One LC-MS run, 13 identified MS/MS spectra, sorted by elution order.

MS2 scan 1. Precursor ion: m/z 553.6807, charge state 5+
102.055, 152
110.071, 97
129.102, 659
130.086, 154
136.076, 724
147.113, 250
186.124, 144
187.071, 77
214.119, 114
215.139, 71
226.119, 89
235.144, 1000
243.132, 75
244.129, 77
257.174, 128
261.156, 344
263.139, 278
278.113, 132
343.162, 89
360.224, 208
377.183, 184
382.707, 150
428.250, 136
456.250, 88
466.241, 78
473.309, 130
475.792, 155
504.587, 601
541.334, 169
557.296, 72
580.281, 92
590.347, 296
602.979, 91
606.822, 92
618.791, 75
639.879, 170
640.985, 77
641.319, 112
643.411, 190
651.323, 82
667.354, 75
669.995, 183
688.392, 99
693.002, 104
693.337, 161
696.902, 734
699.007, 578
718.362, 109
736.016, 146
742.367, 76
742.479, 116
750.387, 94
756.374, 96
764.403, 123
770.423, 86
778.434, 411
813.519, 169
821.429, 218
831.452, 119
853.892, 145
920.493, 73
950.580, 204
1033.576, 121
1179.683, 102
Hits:
1) LKGELESSDQVREHTSHLEAELEK (prob. 90%)
Mass error: -0.1 ppm; Cleavages seen: 8 of 23; Precursor neutral mass: 2763.367 Da
Fragment matches: {"102.055": "Imm-E", "110.071": "Imm-H", "129.102": "y1-H2O", "130.086": "y1-NH3", "147.113": "y1", "428.250": "b4", "541.334": "b5", "640.985": "y16+++", "641.319": "y16+++ 13C", "669.995": "y17+++", "699.007": "y18+++", "718.362": "y6", "831.452": "y7"}

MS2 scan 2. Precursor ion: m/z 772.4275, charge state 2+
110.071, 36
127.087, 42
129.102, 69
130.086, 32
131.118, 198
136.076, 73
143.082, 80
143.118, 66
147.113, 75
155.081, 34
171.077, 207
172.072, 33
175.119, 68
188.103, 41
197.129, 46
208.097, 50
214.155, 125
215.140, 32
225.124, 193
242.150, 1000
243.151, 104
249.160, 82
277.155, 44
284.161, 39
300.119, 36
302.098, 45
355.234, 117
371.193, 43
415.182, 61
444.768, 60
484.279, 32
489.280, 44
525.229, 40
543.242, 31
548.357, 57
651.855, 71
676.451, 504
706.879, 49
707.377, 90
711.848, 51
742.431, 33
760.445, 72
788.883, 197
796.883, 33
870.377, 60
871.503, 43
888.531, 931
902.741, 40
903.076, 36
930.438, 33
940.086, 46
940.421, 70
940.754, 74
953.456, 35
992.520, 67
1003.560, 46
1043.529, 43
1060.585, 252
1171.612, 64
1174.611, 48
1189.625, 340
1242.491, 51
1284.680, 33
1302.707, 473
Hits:
1) IQIEGDPDFRLIK (prob. 99%)
Mass error: -0.1 ppm; Cleavages seen: 7 of 12; Precursor neutral mass: 1542.840 Da
Fragment matches: {"129.102": "y1-H2O", "130.086": "y1-NH3", "147.113": "y1", "214.155": "a2", "225.124": "b2-NH3", "242.150": "b2", "302.098": "internal-EGD", "355.234": "b3", "371.193": "internal-QIE", "415.182": "internal-IEGD", "444.768": "y7++", "484.279": "b4", "651.855": "y11++", "676.451": "y5", "706.879": "y12-H2O++", "707.377": "y12-NH3++", "742.431": "internal-PDFRLI", "871.503": "y7-NH3", "888.531": "y7", "1003.560": "y8", "1060.585": "y9", "1171.612": "y10-H2O", "1189.625": "y10", "1302.707": "y11"}

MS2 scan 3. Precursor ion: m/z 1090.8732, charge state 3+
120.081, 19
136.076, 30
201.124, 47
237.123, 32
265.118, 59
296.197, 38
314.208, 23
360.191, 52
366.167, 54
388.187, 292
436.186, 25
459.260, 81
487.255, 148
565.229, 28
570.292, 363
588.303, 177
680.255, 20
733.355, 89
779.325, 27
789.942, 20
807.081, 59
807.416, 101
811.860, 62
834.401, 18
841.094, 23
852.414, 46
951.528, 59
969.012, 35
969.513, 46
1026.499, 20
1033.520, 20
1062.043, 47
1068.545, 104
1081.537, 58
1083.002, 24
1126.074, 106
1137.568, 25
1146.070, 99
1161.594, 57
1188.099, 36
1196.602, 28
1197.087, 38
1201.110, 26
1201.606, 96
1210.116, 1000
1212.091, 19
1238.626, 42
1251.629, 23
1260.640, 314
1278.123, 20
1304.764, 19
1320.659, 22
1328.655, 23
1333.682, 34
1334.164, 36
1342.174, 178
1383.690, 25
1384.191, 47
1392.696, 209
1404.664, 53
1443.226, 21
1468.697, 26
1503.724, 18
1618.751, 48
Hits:
1) (pyro)-QYLVTYTPAAGGETQEVTVRGDTTTTMLRK (prob. 90%)
Mass error: -8.0 ppm; Cleavages seen: 11 of 29; Precursor neutral mass: 3269.598 Da
Fragment matches: {"136.076": "Imm-Y", "201.124": "internal-VT", "237.123": "internal-TY-CO", "265.118": "internal-TY", "296.197": "internal-LVT-H2O", "314.208": "internal-LVT", "360.191": "a3", "366.167": "internal-TYT", "388.187": "b3", "459.260": "a4", "487.255": "b4", "570.292": "b5-H2O", "588.303": "b5", "733.355": "b6-H2O", "789.942": "y14++", "834.401": "b7-H2O", "852.414": "b7", "951.528": "y8", "969.012": "y17++", "969.513": "y17++ 13C", "1062.043": "y19++", "1126.074": "y21++", "1161.594": "y22++", "1201.110": "y23-H2O++", "1201.606": "y23-NH3++", "1210.116": "y23++", "1251.629": "y24-H2O++", "1260.640": "y24++", "1342.174": "y25++", "1383.690": "y26-H2O++", "1384.191": "y26-NH3++", "1392.696": "y26++"}

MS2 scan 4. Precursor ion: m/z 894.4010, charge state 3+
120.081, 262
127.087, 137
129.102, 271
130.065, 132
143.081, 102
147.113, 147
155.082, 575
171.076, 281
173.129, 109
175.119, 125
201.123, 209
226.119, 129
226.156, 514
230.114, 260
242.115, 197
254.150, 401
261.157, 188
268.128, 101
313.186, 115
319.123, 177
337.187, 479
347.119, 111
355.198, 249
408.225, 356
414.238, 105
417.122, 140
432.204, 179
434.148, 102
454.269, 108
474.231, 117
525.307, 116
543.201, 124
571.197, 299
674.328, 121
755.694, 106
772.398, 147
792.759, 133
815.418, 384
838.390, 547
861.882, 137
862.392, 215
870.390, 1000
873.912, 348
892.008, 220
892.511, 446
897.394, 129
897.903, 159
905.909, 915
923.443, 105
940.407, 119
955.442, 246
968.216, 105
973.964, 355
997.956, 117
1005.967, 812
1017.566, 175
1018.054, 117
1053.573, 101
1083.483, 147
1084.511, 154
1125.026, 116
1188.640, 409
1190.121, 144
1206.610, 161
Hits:
1) C(cam)WSPGVTVAPEMC(cam)PIRSTEDFNK (prob. 90%)
Mass error: -10.1 ppm; Cleavages seen: 9 of 22; Precursor neutral mass: 2680.181 Da
Fragment matches: {"120.081": "Imm-F", "129.102": "y1-H2O", "147.113": "y1", "261.157": "y2", "319.123": "a2", "347.119": "b2", "408.225": "y3", "434.148": "b3", "862.392": "y14++", "897.903": "y15++", "997.956": "y17++", "1206.610": "y10"}

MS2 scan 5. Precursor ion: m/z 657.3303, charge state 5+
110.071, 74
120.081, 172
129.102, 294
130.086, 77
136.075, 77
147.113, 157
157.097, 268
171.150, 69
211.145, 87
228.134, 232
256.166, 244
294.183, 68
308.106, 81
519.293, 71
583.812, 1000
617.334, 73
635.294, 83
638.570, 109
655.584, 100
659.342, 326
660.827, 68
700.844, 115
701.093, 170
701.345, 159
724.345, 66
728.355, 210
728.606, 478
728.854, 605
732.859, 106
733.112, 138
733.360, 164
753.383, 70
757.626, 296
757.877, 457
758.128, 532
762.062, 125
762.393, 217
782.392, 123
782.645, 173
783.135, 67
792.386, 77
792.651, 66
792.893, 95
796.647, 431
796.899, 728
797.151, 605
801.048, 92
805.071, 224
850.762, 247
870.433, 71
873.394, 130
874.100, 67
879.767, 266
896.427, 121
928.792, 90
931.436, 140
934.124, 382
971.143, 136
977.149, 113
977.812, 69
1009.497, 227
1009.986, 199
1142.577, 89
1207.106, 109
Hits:
1) VGVVQYSHEGTFEAIRLDDERVNSLSSFK (prob. 90%)
Mass error: -5.0 ppm; Cleavages seen: 13 of 28; Precursor neutral mass: 3281.615 Da
Fragment matches: {"110.071": "Imm-H", "120.081": "Imm-F", "129.102": "a2", "130.086": "y1-NH3", "136.075": "Imm-Y", "147.113": "y1", "157.097": "b2", "256.166": "b3", "294.183": "y2", "519.293": "y9++", "583.812": "y10++", "617.334": "y16+++", "762.062": "y20+++", "762.393": "y20+++ 13C", "782.392": "y7", "805.071": "y21+++", "850.762": "y22+++", "870.433": "b8", "879.767": "y23+++", "934.124": "y24+++", "1142.577": "y20++", "1207.106": "y21++"}

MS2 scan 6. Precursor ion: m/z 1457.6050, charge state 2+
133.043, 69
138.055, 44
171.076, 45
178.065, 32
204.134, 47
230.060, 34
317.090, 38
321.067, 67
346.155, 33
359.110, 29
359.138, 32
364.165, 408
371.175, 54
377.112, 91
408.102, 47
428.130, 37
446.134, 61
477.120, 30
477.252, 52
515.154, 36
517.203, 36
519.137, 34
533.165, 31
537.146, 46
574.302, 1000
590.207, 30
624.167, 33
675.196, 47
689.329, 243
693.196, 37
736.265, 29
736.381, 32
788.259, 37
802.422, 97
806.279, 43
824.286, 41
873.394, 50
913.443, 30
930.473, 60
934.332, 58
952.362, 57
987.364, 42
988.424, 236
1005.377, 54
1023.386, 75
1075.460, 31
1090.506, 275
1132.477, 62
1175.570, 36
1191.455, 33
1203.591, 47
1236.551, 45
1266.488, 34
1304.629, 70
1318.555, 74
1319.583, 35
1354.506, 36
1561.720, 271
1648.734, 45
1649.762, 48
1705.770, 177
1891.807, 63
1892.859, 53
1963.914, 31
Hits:
1) SEC(cam)C(cam)SSLGAAWGSPC(cam)TIC(cam)QLDPIC(cam)GK (prob. 90%)
Mass error: -9.2 ppm; Cleavages seen: 19 of 25; Precursor neutral mass: 2913.195 Da
Fragment matches: {"133.043": "Imm-C(cam)", "204.134": "y2", "321.067": "internal-C(cam)C(cam)", "346.155": "y3-H2O", "359.138": "internal-PC(cam)T", "364.165": "y3", "371.175": "internal-PIC(cam)", "377.112": "b3", "408.102": "internal-C(cam)C(cam)S", "477.252": "y4", "519.137": "b4-H2O", "537.146": "b4", "574.302": "y5", "624.167": "b5", "689.329": "y6", "693.196": "b6-H2O", "802.422": "y7", "806.279": "b7-H2O", "824.286": "b7", "913.443": "y8-NH3", "930.473": "y8", "934.332": "b9-H2O", "952.362": "b9", "1005.377": "b10-H2O", "1023.386": "b10", "1090.506": "y9", "1191.455": "b11-H2O", "1203.591": "y10", "1266.488": "b12", "1304.629": "y11", "1561.720": "y13", "1648.734": "y14", "1705.770": "y15"}

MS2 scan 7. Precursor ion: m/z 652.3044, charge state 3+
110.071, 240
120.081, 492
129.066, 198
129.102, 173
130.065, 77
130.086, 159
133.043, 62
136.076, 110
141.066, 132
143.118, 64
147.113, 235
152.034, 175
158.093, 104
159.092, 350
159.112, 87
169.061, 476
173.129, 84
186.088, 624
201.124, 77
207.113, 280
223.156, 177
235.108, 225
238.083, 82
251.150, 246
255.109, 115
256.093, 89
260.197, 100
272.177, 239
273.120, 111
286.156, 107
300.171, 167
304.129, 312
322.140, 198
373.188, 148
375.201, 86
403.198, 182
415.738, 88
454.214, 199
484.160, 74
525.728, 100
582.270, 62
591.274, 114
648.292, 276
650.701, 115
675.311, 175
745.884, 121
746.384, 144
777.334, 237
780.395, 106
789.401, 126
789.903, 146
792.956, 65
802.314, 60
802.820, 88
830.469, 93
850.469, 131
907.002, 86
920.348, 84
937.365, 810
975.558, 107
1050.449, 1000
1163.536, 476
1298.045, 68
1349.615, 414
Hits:
1) GQSFSVWIIC(cam)EGHC(cam)FK (prob. 99%)
Mass error: +2.5 ppm; Cleavages seen: 11 of 15; Precursor neutral mass: 1953.891 Da
Fragment matches: {"110.071": "Imm-H", "120.081": "Imm-F", "129.102": "y1-H2O", "130.086": "y1-NH3", "133.043": "Imm-C(cam)", "147.113": "y1", "158.093": "a2", "159.092": "Imm-W", "169.061": "b2-NH3", "186.088": "b2", "207.113": "internal-SF-CO", "235.108": "internal-SF", "255.109": "b3-H2O", "256.093": "b3-NH3", "272.177": "internal-WI-CO", "273.120": "b3", "286.156": "internal-VW", "300.171": "internal-WI", "304.129": "internal-SFS-H2O", "322.140": "internal-SFS", "373.188": "internal-SVW", "454.214": "y3", "484.160": "internal-C(cam)EGH", "525.728": "y8++", "582.270": "y9++", "591.274": "y4", "648.292": "y5", "675.311": "y10++", "777.334": "y6", "920.348": "y7-NH3", "937.365": "y7", "1050.449": "y8", "1163.536": "y9", "1349.615": "y10"}

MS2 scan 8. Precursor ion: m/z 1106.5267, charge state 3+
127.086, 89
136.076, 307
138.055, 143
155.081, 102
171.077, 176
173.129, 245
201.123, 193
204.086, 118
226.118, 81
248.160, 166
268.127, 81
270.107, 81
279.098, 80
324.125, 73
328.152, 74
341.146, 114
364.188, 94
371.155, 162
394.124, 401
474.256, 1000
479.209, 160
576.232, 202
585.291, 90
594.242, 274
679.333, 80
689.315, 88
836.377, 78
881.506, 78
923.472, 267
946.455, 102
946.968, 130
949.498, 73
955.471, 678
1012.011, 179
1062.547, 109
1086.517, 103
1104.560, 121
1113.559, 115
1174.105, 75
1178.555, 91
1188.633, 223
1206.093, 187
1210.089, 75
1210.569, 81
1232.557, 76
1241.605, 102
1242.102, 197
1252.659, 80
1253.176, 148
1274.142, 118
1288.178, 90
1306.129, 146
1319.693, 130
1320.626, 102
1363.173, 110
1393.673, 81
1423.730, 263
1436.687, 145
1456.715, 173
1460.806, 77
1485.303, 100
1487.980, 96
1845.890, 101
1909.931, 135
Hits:
1) SLYDDIEAGETTLPGDAIHTM(ox)IENLQPETK (prob. 90%)
Mass error: -2.2 ppm; Cleavages seen: 13 of 29; Precursor neutral mass: 3316.558 Da
Fragment matches: {"127.086": "internal-PG-CO", "136.076": "Imm-Y", "155.081": "internal-PG", "173.129": "a2", "201.123": "b2", "226.118": "internal-QP", "248.160": "y2", "270.107": "internal-PGD", "279.098": "internal-YD", "328.152": "internal-PET", "341.146": "internal-PGDA", "364.188": "b3", "394.124": "internal-YDD", "474.256": "y4", "479.209": "b4", "576.232": "b5-H2O", "585.291": "y5-NH3", "594.242": "b5", "689.315": "b6-H2O", "836.377": "b7", "923.472": "y17-CH4SO++", "946.455": "y17-H2O++", "946.968": "y17-NH3++", "955.471": "y17++", "1012.011": "y18++", "1062.547": "y19++", "1104.560": "y20-NH3++", "1206.093": "y22++", "1241.605": "y23++", "1242.102": "y23++ 13C", "1306.129": "y24++", "1456.715": "y12", "1909.931": "y17"}

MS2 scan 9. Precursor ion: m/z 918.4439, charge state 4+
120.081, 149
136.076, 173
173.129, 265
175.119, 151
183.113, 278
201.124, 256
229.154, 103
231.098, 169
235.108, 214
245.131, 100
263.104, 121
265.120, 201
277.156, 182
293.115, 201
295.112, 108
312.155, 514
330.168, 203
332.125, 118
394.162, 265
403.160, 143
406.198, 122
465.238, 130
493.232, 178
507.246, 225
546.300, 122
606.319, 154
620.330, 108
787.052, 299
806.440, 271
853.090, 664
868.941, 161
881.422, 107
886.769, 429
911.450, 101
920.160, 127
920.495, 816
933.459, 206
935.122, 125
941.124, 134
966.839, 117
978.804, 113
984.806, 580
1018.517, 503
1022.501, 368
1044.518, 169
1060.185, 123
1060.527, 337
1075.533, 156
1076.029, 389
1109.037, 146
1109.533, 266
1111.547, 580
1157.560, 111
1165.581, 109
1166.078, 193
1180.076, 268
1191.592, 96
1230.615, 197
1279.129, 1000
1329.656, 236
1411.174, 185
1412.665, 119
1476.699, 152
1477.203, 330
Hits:
1) VTEYLIMYTPTHADGLEMQFRVPGDQTSTTIR (prob. 90%)
Mass error: -9.3 ppm; Cleavages seen: 18 of 31; Precursor neutral mass: 3669.746 Da
Fragment matches: {"120.081": "Imm-F", "136.076": "Imm-Y", "173.129": "a2", "175.119": "y1", "183.113": "b2-H2O", "201.124": "b2", "231.098": "internal-TE", "245.131": "internal-IM", "265.120": "internal-YT", "277.156": "internal-YL", "293.115": "internal-EY", "295.112": "internal-MY", "312.155": "b3-H2O", "330.168": "b3", "394.162": "internal-TEY", "406.198": "internal-EYL", "465.238": "a4", "493.232": "b4", "507.246": "internal-TEYL", "606.319": "b5", "787.052": "y21+++", "806.440": "y7", "853.090": "y23+++", "868.941": "y15++", "886.769": "y24+++", "933.459": "y16++", "941.124": "y25+++", "984.806": "y26+++", "1018.517": "y18++", "1022.501": "y27+++", "1060.185": "y28+++", "1060.527": "y28+++ 13C", "1075.533": "y10", "1076.029": "y19++", "1111.547": "y20++", "1157.560": "y30+++", "1180.076": "y21++", "1230.615": "y22++", "1279.129": "y23++", "1329.656": "y24++", "1411.174": "y25++", "1476.699": "y26++", "1477.203": "y26++ 13C"}

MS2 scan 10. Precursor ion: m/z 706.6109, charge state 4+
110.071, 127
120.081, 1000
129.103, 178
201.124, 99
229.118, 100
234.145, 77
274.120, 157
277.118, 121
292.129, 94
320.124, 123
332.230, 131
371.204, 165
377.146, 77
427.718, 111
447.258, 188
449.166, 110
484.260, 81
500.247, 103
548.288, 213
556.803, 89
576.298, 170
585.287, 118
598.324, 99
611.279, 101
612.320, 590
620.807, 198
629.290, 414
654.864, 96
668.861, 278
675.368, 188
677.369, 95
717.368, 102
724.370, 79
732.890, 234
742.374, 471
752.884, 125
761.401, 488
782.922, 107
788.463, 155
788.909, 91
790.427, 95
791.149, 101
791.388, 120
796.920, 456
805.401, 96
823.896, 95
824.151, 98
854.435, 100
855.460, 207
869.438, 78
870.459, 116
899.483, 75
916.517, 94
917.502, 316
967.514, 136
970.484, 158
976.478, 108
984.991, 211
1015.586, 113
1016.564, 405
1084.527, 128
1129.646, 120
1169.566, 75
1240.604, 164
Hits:
1) VREFANHLQQLQGAFNDLIEEHSK (prob. 99%)
Mass error: +1.6 ppm; Cleavages seen: 17 of 23; Precursor neutral mass: 2822.414 Da
Fragment matches: {"110.071": "Imm-H", "120.081": "b2-NH3++", "129.103": "y1-H2O", "201.124": "internal-DL-CO", "229.118": "internal-DL", "234.145": "y2", "277.118": "internal-EF", "371.204": "y3", "377.146": "internal-FND", "427.718": "b7++", "484.260": "b8++", "500.247": "y4", "548.288": "b9++", "611.279": "y5-H2O", "612.320": "b10++", "629.290": "y5", "668.861": "b11++", "717.368": "b6", "724.370": "y6-H2O", "732.890": "b12++", "742.374": "y6", "752.884": "b13-NH3++", "761.401": "b13++", "796.920": "b14++", "854.435": "b7", "855.460": "y7", "870.459": "b15++", "967.514": "b8", "970.484": "y8", "976.478": "b17-NH3++", "984.991": "b17++", "1084.527": "y9"}

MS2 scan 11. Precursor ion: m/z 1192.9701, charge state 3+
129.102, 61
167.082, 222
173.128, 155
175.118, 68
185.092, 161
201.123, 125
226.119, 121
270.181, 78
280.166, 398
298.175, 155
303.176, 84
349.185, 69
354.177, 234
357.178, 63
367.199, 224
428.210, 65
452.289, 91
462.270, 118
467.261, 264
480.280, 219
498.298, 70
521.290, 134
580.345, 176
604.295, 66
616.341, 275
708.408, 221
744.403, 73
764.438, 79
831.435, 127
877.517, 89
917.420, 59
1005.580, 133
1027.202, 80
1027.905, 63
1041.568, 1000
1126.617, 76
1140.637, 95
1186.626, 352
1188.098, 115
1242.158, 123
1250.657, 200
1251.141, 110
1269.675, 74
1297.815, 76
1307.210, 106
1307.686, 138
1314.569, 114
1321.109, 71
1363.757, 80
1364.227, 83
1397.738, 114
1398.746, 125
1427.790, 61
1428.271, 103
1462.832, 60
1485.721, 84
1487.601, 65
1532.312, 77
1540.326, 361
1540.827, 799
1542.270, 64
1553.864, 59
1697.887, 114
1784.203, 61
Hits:
1) SLPSLPQQLIQPLTTYVSGGVQEVPLSQPESKR (prob. 90%)
Mass error: -8.8 ppm; Cleavages seen: 17 of 32; Precursor neutral mass: 3575.888 Da
Fragment matches: {"167.082": "internal-PS-H2O", "173.128": "a2", "175.118": "y1", "185.092": "internal-PS", "201.123": "b2", "226.119": "internal-PQ", "270.181": "a3", "280.166": "b3-H2O", "298.175": "b3", "354.177": "internal-PQQ", "357.178": "internal-VQE", "367.199": "b4-H2O", "452.289": "internal-LIQP", "467.261": "internal-LPQQ", "480.280": "b5-H2O", "498.298": "b5", "521.290": "y9++", "580.345": "internal-PQQLI", "616.341": "y5", "708.408": "internal-PQQLIQ", "744.403": "y6", "831.435": "y7", "1041.568": "y9", "1140.637": "y10", "1186.626": "y22++", "1242.158": "y23-NH3++", "1250.657": "y23++", "1269.675": "y11", "1307.210": "y24++", "1363.757": "y25++", "1397.738": "y12", "1398.746": "y12 13C", "1427.790": "y26++", "1540.326": "y28++", "1540.827": "y28++ 13C", "1697.887": "y16"}

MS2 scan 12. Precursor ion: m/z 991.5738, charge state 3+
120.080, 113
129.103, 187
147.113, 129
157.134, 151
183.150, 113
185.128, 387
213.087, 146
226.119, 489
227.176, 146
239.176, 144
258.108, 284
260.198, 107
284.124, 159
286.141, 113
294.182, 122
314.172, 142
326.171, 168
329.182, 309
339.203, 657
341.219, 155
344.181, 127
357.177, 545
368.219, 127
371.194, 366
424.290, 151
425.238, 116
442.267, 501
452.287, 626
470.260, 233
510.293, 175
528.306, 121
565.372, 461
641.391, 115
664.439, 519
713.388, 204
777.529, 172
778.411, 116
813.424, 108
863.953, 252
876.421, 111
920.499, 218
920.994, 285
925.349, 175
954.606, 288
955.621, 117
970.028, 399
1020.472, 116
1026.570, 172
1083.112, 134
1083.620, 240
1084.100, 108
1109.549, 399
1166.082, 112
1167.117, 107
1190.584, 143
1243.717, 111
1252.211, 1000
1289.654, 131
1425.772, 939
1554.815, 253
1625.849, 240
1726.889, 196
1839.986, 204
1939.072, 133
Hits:
1) IAEGVPQLLIVLTAEPSGDDVRGPSVVLK (prob. 90%)
Mass error: +13.5 ppm; Cleavages seen: 15 of 28; Precursor neutral mass: 2971.700 Da
Fragment matches: {"129.103": "y1-H2O", "147.113": "y1", "157.134": "a2", "185.128": "b2", "226.119": "internal-PQ", "227.176": "internal-LL", "258.108": "internal-AEG", "260.198": "y2", "286.141": "internal-EGV", "314.172": "b3", "339.203": "internal-PQL", "341.219": "y7-H2O++", "357.177": "internal-AEGV", "371.194": "b4", "442.267": "a5", "452.287": "internal-PQLL", "470.260": "b5", "565.372": "internal-PQLLI", "664.439": "internal-PQLLIV", "713.388": "y14++", "813.424": "y16++", "863.953": "y17++", "920.499": "y18++", "920.994": "y18++ 13C", "954.606": "y9", "970.028": "y19++", "1026.570": "y20++", "1083.112": "y21++", "1083.620": "y21++ 13C", "1252.211": "y24++", "1425.772": "y14", "1554.815": "y15", "1625.849": "y16", "1726.889": "y17", "1839.986": "y18"}

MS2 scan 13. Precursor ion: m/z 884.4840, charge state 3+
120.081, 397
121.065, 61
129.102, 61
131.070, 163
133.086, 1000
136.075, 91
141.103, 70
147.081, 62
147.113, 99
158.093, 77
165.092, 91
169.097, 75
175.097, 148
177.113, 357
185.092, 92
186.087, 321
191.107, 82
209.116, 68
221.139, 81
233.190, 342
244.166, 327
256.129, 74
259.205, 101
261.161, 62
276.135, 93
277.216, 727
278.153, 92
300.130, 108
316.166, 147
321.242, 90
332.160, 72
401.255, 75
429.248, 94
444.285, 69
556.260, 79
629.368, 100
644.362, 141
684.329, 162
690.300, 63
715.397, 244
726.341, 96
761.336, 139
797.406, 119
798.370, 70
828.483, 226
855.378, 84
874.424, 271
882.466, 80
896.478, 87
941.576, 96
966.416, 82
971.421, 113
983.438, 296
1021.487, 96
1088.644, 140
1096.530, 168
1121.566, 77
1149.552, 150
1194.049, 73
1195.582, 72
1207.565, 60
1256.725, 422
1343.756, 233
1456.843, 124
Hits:
1) NANPSELEQIVLSPAFILAAESLPK (prob. 99%)
Mass error: +3.2 ppm; Cleavages seen: 17 of 24; Precursor neutral mass: 2650.430 Da
Fragment matches: {"120.081": "Imm-F", "129.102": "y1-H2O", "147.113": "y1", "158.093": "a2", "186.087": "b2", "244.166": "y2", "256.129": "internal-SPA", "300.130": "b3", "316.166": "internal-PAF", "429.248": "internal-PAFI", "444.285": "y4", "556.260": "internal-PSELE", "644.362": "y6", "715.397": "y7", "726.341": "b7", "828.483": "y8", "855.378": "b8", "941.576": "y9", "966.416": "b9-NH3", "983.438": "b9", "1088.644": "y10", "1096.530": "b10", "1256.725": "y12", "1343.756": "y13", "1456.843": "y14"}

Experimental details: Material from Mus musculus was analysed. The sample: material: extracellular matrix deposited by neonatal dermal fibroblasts; genotype: Spag17 heterozygous; extract: decellularized matrix, urea solubilized, deglycosylated, Lys-C/trypsin digest. Digestion protease: trypsin. The mass spectrometer was LTQ Orbitrap Velos.